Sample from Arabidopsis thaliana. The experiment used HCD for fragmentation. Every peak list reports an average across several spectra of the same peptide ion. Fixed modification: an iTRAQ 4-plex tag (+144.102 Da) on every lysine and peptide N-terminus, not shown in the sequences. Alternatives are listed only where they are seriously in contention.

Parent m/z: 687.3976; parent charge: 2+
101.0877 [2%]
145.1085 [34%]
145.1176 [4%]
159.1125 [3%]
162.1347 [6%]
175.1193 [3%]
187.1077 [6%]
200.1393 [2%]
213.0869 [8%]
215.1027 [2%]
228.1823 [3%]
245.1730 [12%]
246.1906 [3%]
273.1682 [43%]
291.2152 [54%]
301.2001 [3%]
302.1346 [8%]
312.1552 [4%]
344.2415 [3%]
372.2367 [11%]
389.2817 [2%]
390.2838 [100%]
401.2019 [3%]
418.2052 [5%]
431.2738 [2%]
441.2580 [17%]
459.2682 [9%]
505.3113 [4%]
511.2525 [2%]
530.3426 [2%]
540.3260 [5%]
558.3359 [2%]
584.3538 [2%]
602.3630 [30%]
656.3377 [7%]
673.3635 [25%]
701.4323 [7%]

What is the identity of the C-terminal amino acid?
Lysine, written K.

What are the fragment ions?
145.1085 tag ion
159.1125 internal VS-CO
187.1077 internal VS
213.0869 internal PD
215.1027 internal VD
245.1730 a1
273.1682 b1
291.2152 y1
302.1346 internal SVD
312.1552 internal DVP
344.2415 a2
372.2367 b2
390.2838 y2
401.2019 internal VSVD
431.2738 a3
441.2580 b3-H2O
459.2682 b3
505.3113 y3
530.3426 a4
540.3260 b4-H2O
558.3359 b4
584.3538 y4-H2O
602.3630 y4
656.3377 b5-NH3
673.3635 b5
701.4323 y5

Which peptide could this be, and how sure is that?
QVSVDVPDVK
Confidence: almost certain, 99%

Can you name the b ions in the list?
b1, b2, b3, b4 and b5.

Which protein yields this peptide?
ATP-dependent zinc metalloprotease FTSH 2, chloroplastic (FTSH2, O80860), residues 391 to 400 (shared; other genes: 1).

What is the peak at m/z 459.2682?
At m/z 459.2682: b3, corresponding to the first 3 residues (QVS), charge 1+.